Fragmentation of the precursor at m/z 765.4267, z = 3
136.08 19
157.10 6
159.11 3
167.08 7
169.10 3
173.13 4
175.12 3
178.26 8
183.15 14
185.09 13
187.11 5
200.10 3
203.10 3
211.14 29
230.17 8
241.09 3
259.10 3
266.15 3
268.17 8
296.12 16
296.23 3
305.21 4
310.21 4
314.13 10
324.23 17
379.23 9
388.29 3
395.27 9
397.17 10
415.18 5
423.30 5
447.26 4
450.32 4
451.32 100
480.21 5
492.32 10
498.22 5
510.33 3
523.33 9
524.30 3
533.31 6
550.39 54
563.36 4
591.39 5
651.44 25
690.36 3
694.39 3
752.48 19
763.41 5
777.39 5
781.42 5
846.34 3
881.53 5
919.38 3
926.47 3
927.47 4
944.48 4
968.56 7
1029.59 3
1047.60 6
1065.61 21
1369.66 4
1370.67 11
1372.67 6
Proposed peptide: VSVPLIAQGNSYPSETTVK(+304.21)
Estimated probability: 90%
Chemical formula: C96[13C]7H169N23[15N]2O33
Calculated mass: 2293.2490 Da
Error: +4.0 ppm
Matched intensity: 75%
Bonds covered: 8 of 18
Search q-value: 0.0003
Source protein: Laminin subunit gamma-1 (Lamc1, P02468)
Residues: 602-620
Organism: Mus musculus
Ions assigned:
m/z 136.08: Imm-Y
m/z 157.10: int. PS-CO
m/z 159.11: a2
m/z 167.08: int. PS-H2O
m/z 169.10: b2-H2O
m/z 183.15: int. PL-CO
m/z 185.09: int. PS
m/z 187.11: b2
m/z 200.10: int. AQ
m/z 203.10: int. TT
m/z 211.14: int. PL
m/z 241.09: int. GNS-H2O
m/z 259.10: int. GNS
m/z 268.17: b3-H2O
m/z 296.12: int. PSE-H2O
m/z 305.21: whole tag
m/z 310.21: int. VPL
m/z 314.13: int. PSE
m/z 324.23: int. PLI
m/z 395.27: int. PLIA
m/z 415.18: int. PSET
m/z 423.30: int. VPLI
m/z 451.32: y1
m/z 523.33: int. PLIAQ
m/z 533.31: y7++
m/z 550.39: y2
m/z 591.39: b6-H2O
m/z 651.44: y3
m/z 752.48: y4
m/z 881.53: y5
m/z 968.56: y6
m/z 1047.60: y7-H2O
m/z 1065.61: y7

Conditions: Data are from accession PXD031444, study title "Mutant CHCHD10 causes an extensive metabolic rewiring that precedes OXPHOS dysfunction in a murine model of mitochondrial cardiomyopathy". The sample material stems from Mus musculus. Sample details: material: heart. The digest was prepared with trypsin. Data were collected with HCD fragmentation on Orbitrap Fusion Lumos.